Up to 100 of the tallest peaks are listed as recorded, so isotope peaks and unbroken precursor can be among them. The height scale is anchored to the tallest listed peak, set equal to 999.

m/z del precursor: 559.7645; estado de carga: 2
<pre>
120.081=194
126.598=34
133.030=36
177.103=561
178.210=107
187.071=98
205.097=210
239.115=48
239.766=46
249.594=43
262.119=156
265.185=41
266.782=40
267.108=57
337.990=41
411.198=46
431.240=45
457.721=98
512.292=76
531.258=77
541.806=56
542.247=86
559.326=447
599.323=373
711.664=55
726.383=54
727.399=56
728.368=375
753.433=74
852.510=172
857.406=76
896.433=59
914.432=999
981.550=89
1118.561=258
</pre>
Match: GFGEESSHLR (prob. 0.99)
Modifications: none
Calculated mass: 1117.5152 Da
Precursor error: -0.7 ppm
Bonds covered: 6 of 9
Peak identities:
| m/z | ion |
|---|---|
| 512.292 | y4+ |
| 599.323 | y5+ |
| 728.368 | y6+ |
| 857.406 | y7+ |
| 914.432 | y8+ |
| 457.721 | y8++ |
| 531.258 | y9++ |
| 205.097 | b2+ |
| 262.119 | b3+ |
| 896.433 | y8-H2O+ |
| 177.103 | a2+ |
| 187.071 | GE internal |
| 120.081 | Imm-F |

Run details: Species listed for the study: Spodoptera frugiperda and Trichoplusia ni. Conditions of this sample: strain: High Five; material: cells; extract: tryptic peptides, high pH reversed-phase prefractionated; method: MaxQuant Andromeda peak list, HCD FTMS. Proteins were proteolysed with trypsin. Fragment peaks have been charge-reduced to 1+ wherever their charge could be determined.